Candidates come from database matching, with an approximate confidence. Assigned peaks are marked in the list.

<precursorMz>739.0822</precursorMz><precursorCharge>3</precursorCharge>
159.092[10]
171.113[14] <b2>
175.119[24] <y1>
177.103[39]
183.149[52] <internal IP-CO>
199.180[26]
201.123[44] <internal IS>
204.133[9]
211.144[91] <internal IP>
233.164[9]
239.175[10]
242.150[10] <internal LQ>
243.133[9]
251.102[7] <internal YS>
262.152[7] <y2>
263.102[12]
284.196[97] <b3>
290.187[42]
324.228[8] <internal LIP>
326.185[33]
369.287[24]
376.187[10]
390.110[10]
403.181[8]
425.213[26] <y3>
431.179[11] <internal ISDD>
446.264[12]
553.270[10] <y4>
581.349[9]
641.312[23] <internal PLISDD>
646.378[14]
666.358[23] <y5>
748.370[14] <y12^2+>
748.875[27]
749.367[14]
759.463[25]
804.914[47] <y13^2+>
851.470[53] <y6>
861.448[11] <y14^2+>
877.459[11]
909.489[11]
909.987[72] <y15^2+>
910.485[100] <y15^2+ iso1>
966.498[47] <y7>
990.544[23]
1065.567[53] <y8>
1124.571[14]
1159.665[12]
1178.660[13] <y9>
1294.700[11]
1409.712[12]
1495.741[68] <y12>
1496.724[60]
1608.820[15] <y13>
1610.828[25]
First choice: LGLIPLISDDIVDK(cam)LQYSR
Conf.: probable
Modifications: carbamidomethylation on K14
Chemical formula: C100H167N25O31
Calculated mass: 2214.2260 Da
Error: -0.5 ppm
Intensity explained: 64%
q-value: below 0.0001
Taxon: Homo sapiens
Stretches of unproven order: L1-G2, S8-D10

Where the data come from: The sample comes from Homo sapiens. Digest: trypsin. Acquired on Q Exactive HF with HCD.